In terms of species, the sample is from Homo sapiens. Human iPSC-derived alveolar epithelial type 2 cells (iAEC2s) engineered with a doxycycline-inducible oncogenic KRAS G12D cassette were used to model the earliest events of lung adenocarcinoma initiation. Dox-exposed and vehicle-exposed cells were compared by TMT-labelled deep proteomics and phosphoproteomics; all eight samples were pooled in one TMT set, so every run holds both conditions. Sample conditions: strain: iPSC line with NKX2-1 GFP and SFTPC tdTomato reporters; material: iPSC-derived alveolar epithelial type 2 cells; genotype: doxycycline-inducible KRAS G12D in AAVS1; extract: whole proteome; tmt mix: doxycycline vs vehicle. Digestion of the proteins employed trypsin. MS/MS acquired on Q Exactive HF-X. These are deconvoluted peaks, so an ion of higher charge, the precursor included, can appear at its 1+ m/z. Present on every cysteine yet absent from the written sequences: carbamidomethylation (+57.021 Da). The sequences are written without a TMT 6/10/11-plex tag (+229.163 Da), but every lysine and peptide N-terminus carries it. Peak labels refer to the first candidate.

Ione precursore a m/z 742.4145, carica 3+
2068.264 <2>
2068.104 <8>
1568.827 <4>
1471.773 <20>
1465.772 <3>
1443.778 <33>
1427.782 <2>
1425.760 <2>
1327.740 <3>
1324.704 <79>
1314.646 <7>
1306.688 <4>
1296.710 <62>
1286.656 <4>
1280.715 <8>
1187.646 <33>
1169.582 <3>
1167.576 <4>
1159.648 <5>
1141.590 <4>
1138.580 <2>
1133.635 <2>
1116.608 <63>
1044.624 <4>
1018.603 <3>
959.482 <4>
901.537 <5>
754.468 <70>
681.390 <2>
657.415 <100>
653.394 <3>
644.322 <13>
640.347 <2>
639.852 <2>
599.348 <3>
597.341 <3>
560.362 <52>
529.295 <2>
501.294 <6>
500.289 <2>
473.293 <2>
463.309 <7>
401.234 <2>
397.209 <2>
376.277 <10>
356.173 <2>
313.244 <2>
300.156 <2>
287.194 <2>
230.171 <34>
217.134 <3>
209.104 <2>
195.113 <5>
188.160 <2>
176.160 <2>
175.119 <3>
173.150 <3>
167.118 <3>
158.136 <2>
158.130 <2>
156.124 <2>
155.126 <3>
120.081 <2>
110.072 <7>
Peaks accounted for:
mz,ion
657.415,y4
1324.704,b8
754.468,y5
1116.608,b6
1296.710,a8
560.362,y3
230.171,intact tag
1443.778,a9
1187.646,b7
1471.773,b9
644.322,b4
376.277,y1
463.309,y2
110.072,imm(H)
501.294,b5²⁺
1159.648,a7
195.113,int PP
901.537,y6
1306.688,b8-H2O
1568.827,b10
167.118,int PP-CO
401.234,b2
681.390,int KDAH
287.194,b1
473.293,int DK
356.173,int AHF
209.104,int AH
529.295,b3
120.081,imm(F)
Peptide candidates:
  GNQDKDAHFPPPSK [almost certain]
PTMs: only the fixed ones; Chemical formula: C91[13C]12H160N23[15N]3O28; Monoisotopic mass: 2224.2209 Da; Precursor mass error: +0.3 ppm; Cleavages seen: 13 of 13; Source protein: OCIA domain-containing protein 2 (OCIAD2, Q56VL3); Precursor neutral mass: 2224.222 Da; Order taken from the database: none